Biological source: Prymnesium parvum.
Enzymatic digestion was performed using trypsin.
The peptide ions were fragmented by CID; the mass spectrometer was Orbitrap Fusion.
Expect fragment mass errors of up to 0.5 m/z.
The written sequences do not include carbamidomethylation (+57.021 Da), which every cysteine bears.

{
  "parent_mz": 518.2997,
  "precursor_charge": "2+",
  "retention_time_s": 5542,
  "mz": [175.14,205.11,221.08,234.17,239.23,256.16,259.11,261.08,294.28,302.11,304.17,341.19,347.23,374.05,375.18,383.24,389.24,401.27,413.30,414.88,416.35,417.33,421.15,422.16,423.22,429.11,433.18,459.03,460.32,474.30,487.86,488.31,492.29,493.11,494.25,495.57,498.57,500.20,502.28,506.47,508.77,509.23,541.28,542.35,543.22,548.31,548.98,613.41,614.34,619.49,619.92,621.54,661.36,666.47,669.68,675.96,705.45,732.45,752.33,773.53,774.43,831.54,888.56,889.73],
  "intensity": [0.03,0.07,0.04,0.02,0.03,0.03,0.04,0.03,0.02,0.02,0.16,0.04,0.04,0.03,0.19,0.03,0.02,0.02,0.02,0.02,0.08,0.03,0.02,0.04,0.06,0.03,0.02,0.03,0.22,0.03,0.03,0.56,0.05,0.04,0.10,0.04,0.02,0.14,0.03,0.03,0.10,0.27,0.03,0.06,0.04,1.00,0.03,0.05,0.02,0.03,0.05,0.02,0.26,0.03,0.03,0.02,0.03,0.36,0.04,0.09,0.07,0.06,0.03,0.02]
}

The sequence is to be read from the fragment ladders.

Precursor (2+) at m/z 518.2997: neutral mass 1034.585 Da.

y ladder, starting at 19.018 for water plus a proton, read from the C-terminus:
y1 175.14: +156.12 = R
y? 548.31: +373.17 = a stretch that the mass alone does not identify
y? 661.36: +113.05 = L/I
y? 732.45: +71.09 = A
y? 831.54: +99.09 = V
y? 888.56: +57.02 = G
MH+ minus the last y ion: 147.03 = F

b ladder, read from the N-terminal end, beginning with a proton (1.007):
b2 205.11: +204.10 = a gap that could be F + G, or G + M(+15.99)
b3 304.17: +99.06 = V
b4 375.18: +71.01 = A
b5 488.31: +113.13 = L/I

That gives FGVAL[gap 373.17]R; these steps do not settle the rest. Read L as L or I.

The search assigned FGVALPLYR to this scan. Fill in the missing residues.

373.17 Da is PLY, whose residues add up to 373.200.
Peptide mass: 1034.591 Da (calculated).

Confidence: secure
Interpreted peaks:
548.31: y4
488.31: b5
732.45: y6
509.23: prec-18(2+)
661.36: y5
460.32: a5
375.18: b4
304.17: b3
416.35: y7(2+)
205.11: b2
831.54: y7
347.23: a4
175.14: y1
888.56: y8